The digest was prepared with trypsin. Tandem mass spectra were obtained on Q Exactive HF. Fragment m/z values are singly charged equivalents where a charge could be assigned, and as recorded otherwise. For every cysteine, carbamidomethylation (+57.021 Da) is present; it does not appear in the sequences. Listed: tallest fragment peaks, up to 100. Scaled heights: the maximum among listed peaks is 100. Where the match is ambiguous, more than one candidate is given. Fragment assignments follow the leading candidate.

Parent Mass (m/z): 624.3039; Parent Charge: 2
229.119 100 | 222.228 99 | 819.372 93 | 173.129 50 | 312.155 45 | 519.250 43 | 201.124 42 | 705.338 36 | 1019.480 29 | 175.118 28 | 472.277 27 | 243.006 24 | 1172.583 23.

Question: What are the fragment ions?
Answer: 175.118 (y1), 201.124 (a2), 229.119 (b2), 312.155 (b3-H2O), 519.250 (y4), 705.338 (y5), 819.372 (y6), 1019.480 (y8)

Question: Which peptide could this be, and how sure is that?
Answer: {"LDTVNWSQER": "99%"}